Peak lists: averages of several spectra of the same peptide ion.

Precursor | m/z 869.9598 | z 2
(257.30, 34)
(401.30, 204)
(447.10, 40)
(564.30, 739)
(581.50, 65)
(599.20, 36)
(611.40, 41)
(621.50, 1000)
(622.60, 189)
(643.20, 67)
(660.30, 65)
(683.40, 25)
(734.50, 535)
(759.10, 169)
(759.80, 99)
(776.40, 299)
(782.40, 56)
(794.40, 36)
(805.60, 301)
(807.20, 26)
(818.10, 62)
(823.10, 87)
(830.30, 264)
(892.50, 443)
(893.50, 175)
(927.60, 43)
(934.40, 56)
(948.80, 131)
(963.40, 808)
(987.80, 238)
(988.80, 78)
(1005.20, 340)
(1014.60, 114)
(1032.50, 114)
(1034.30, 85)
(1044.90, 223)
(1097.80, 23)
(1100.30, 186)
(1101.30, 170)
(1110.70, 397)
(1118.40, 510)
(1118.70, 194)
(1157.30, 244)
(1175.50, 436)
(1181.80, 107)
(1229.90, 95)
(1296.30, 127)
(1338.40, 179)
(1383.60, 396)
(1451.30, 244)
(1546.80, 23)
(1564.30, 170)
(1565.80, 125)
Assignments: 257.30 b3; 401.30 y3; 447.10 y8^2+; 564.30 y4; 611.40 b7-18; 621.50 y5; 622.60 y5 isotope; 683.40 y13-18^2+; 734.50 y6; 776.40 b8; 805.60 y7; 830.30 b9-17; 892.50 y8; 893.50 y8 isotope; 934.40 b10; 963.40 y9; 1005.20 b11; 1110.70 y10; 1118.40 b12; 1175.50 b13; 1181.80 y11; 1338.40 b14; 1383.60 y13; 1546.80 b16-18
Best match: NAAVSDAFASAIGYLLR
Confidence in the match: high, 99%
Mods: none
Chemical formula: C78H123N21O24
Bond coverage: 11 of 16
Protein's organism: Schizosaccharomyces pombe

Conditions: The sample was prepared from Schizosaccharomyces pombe. Fragment ions were generated by CID. Low-resolution MS/MS; allow 0.5 m/z on fragment masses.